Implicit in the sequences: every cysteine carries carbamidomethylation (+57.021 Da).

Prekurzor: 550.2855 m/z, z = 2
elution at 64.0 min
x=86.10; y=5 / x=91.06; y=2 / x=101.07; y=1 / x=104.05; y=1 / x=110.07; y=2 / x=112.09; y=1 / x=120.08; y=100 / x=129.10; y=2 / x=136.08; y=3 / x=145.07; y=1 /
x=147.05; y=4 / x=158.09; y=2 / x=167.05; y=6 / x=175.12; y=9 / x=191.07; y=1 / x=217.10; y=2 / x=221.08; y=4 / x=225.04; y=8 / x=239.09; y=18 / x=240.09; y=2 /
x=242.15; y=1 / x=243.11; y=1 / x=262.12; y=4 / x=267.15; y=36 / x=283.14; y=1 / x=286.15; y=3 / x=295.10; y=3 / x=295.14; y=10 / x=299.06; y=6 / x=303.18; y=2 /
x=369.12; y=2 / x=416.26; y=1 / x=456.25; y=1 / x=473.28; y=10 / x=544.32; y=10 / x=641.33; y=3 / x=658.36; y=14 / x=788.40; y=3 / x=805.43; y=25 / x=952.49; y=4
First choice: FFFNAGLQR
Estimated probability: 99%
Theoretical neutral mass: 1098.5611 Da; Precursor mass error: -4.2 ppm; Bonds covered: 8 of 8; Observed mass: 1098.556 Da
Ion assignments: 86.10 -> Imm-L/I; 101.07 -> Imm-Q; 112.09 -> Imm-R-NH3; 120.08 -> Imm-F; 158.09 -> y1-NH3; 175.12 -> y1; 242.15 -> internal LQ; 243.11 -> internal NAG; 262.12 -> internal FN; 267.15 -> a2; 286.15 -> y2-NH3; 295.14 -> b2; 303.18 -> y2; 416.26 -> y3; 456.25 -> y4-NH3; 473.28 -> y4; 544.32 -> y5; 641.33 -> y6-NH3; 658.36 -> y6; 788.40 -> y7-NH3; 805.43 -> y7; 952.49 -> y8

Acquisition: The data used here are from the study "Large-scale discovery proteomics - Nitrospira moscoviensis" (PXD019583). Organism(s): Nitrospira moscoviensis. Sample details: run type: fraction series; strain: M-1; genome: NZ_CP011801.1; material: cells; medium: NOB mineral salts medium with nitrite; setting: membrane bioreactor, steady state; extract: soluble protein fraction, high pH reversed-phase fractionated; fraction: high pH fraction 8. Protein cleavage by trypsin. The measurements were made on Q Exactive.